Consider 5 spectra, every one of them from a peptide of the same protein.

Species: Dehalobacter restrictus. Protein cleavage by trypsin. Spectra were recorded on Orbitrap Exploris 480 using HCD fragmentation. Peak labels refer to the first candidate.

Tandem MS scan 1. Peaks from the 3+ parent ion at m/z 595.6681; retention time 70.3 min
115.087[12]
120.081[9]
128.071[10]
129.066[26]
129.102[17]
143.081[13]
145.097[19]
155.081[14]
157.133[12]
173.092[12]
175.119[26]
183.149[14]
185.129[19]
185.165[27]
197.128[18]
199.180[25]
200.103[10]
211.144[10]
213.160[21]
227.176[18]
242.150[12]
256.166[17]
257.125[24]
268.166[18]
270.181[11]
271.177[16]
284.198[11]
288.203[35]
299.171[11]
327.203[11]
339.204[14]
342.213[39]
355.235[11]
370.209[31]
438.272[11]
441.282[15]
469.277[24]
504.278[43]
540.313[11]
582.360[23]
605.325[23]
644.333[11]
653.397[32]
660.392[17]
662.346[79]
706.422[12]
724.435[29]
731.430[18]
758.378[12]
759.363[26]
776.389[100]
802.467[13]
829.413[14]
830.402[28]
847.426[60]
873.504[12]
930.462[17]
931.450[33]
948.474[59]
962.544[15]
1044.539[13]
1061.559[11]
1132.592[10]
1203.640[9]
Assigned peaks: 175.119 y1; 288.203 y2; 504.278 y4; 605.325 y5; 662.346 y6; 776.389 y7; 847.426 y8; 948.474 y9; 1061.559 y10; 1132.592 y11; 1203.640 y12; 129.066 b2; 200.103 b3; 257.125 b4; 370.209 b5; 469.277 b6; 582.360 b7; 653.397 b8; 724.435 b9; 271.177 y2-NH3; 644.333 y6-H2O; 758.378 y7-H2O; 759.363 y7-NH3; 829.413 y8-H2O; 830.402 y8-NH3; 930.462 y9-H2O; 931.450 y9-NH3; 1044.539 y10-NH3; 706.422 b9-H2O; 342.213 a5; 441.282 a6; 115.087 int. AA-CO; 143.081 int. AA; 145.097 int. TA-CO; 155.081 int. TA-H2O; 157.133 int. LA-CO; 173.092 int. TA; 185.129 int. LA; 242.150 int. AGL; 256.166 int. LAA; 270.181 int. GLV; 284.198 int. VLA; 299.171 int. GAGL; 355.235 int. VLAA
Best candidate: AGAGLVLAALTANGTSEIR - 0.99
Apparently also in the isolation window: LVNTPDEAAAAAAEILSK, 3+, precursor 595.32. Ions: 213.160 b2; 327.203 b3; 660.392 y6; 731.430 y7; 802.467 y8; 873.504 y9

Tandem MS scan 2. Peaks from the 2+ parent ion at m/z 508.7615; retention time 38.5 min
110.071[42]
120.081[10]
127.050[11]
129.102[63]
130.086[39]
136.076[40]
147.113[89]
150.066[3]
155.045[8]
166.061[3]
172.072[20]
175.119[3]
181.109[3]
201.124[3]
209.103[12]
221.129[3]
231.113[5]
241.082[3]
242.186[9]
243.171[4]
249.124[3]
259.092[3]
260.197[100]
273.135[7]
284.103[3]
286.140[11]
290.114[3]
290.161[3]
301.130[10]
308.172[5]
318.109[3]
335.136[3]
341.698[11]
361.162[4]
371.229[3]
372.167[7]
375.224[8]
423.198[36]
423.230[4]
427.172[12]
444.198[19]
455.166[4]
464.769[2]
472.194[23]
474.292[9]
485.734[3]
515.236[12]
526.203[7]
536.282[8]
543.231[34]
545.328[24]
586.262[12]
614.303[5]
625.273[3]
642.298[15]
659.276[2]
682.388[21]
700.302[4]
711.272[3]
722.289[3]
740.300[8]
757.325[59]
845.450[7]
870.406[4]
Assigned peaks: 147.113 y1; 260.197 y2; 375.224 y3; 474.292 y4; 545.328 y5; 682.388 y6; 341.698 y6 2+; 845.450 y7; 423.230 y7 2+; 172.072 b2; 335.136 b3; 472.194 b4; 543.231 b5; 642.298 b6; 757.325 b7; 870.406 b8; 129.102 y1-H2O; 130.086 y1-NH3; 242.186 y2-H2O; 243.171 y2-NH3; 155.045 b2-NH3; 318.109 b3-NH3; 455.166 b4-NH3; 526.203 b5-NH3; 625.273 b6-NH3; 740.300 b7-NH3; 444.198 a4; 515.236 a5; 614.303 a6; 181.109 int. HA-CO; 209.103 int. HA; 273.135 int. YH-CO; 286.140 int. AVD; 301.130 int. YH; 308.172 int. HAV; 372.167 int. YHA; 423.198 int. HAVD; 110.071 immonium H; 136.076 immonium Y
Best candidate: GNYHAVDIK - 0.99

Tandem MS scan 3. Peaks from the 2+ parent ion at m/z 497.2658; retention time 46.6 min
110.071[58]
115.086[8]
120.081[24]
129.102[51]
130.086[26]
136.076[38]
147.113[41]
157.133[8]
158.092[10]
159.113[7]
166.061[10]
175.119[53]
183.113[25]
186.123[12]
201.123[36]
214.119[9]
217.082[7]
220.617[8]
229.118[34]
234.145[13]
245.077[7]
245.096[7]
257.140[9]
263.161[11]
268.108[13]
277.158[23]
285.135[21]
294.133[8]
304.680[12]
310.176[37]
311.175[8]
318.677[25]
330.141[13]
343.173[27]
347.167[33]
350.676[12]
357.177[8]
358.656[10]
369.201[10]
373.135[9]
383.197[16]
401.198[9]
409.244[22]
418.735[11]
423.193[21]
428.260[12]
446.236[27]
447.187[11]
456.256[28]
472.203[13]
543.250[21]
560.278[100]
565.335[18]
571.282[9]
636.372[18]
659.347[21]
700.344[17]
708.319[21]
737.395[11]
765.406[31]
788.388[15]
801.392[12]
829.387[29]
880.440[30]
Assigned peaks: 147.113 y1; 310.176 y2; 409.244 y3; 565.335 y5; 636.372 y6; 880.440 y8; 229.118 b2; 129.102 y1-H2O; 130.086 y1-NH3; 201.123 a2; 357.177 int. EAGV; 373.135 int. DEAG; 136.076 immonium Y
Best candidate: LDEAGVVYK - 0.99
Apparently also in the isolation window: GERIPM[+15.9949]EVNVGDR, 3+, precursor 496.58. Ions: 175.119 y1; 343.173 b3; 347.167 y3; 446.236 y4; 456.256 b4; 560.278 y5; 659.347 y6; 700.344 b6; 788.388 y7; 829.387 b7

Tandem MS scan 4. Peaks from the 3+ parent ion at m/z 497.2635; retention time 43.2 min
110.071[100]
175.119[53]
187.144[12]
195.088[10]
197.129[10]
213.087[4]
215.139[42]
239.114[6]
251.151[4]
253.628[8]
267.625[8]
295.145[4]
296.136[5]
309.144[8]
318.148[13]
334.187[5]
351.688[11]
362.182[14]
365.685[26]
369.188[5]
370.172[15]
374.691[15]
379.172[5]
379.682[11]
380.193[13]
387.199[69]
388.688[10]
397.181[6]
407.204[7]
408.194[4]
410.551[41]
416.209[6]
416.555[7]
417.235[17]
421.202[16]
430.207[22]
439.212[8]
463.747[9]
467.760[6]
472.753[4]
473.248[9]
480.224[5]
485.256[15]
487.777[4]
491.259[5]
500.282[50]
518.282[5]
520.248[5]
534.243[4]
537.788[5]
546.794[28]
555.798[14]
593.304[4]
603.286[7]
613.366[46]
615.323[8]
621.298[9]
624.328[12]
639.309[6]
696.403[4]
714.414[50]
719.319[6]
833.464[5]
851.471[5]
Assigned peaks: 175.119 y1; 387.199 y3; 500.282 y4; 613.366 y5; 714.414 y6; 851.471 y7; 555.798 y10 2+; 624.328 y11 2+; 416.555 y11 3+; 380.193 b3; 639.309 b6; 388.688 b7 2+; 439.212 b8 2+; 369.188 y3-H2O; 370.172 y3-NH3; 696.403 y6-H2O; 833.464 y7-H2O; 417.235 y7-H2O 2+; 467.760 y8-H2O 2+; 518.282 y9-H2O 2+; 546.794 y10-H2O 2+; 615.323 y11-H2O 2+; 362.182 b3-H2O; 520.248 b5-H2O; 621.298 b6-H2O; 379.682 b7-H2O 2+; 430.207 b8-H2O 2+; 215.139 a2; 491.259 prec-H2O 3+; 195.088 int. HG; 213.087 int. PD; 239.114 int. TH; 251.151 int. LH; 296.136 int. HGT; 397.181 int. HGTT; 110.071 immonium H
Best candidate: ELHGTTHTIIPDR - 0.99

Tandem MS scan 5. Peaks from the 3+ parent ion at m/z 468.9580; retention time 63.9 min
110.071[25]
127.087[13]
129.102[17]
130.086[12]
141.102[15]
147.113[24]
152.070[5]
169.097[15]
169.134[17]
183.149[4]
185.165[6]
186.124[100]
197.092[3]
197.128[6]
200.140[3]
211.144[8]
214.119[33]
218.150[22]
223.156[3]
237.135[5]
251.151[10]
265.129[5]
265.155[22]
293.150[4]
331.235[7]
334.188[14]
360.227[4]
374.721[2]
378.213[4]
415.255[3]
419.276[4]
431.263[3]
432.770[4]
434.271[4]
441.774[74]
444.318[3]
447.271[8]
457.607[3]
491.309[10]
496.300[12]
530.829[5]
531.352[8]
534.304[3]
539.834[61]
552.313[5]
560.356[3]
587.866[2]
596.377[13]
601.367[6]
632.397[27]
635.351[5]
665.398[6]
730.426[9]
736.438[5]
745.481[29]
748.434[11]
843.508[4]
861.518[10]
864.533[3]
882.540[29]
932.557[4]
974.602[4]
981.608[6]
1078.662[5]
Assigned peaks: 147.113 y1; 218.150 y2; 331.235 y3; 444.318 y4; 531.352 y5; 632.397 y6; 745.481 y7; 882.540 y8; 441.774 y8 2+; 981.608 y9; 491.309 y9 2+; 1078.662 y10; 539.834 y10 2+; 360.227 y10 3+; 596.377 y11 2+; 214.119 b2; 129.102 y1-H2O; 130.086 y1-NH3; 200.140 y2-H2O; 864.533 y8-H2O; 432.770 y8-H2O 2+; 530.829 y10-H2O 2+; 587.866 y11-NH3 2+; 197.092 b2-NH3; 186.124 a2; 169.134 int. PV-CO; 183.149 int. IP-CO; 197.128 int. PV; 211.144 int. IP; 223.156 int. HL-CO; 237.135 int. VH; 251.151 int. HL; 334.188 int. PVH; 415.255 int. LTSL; 447.271 int. IPVH; 635.351 int. PVHLTS; 110.071 immonium H
Best candidate: NVIPVHLTSLLAK - 0.99

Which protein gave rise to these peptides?
UDP-N-acetylglucosamine 1-carboxyvinyltransferase (murA, A0A857DKA5).

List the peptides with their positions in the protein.
ELHGTTHTIIPDR (220-232), NVIPVHLTSLLAK (253-265), LDEAGVVYK (266-274), GNYHAVDIK (286-294), AGAGLVLAALTANGTSEIR (371-389).

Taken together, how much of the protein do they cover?
Residue count: 63 covered of 416 total (15%).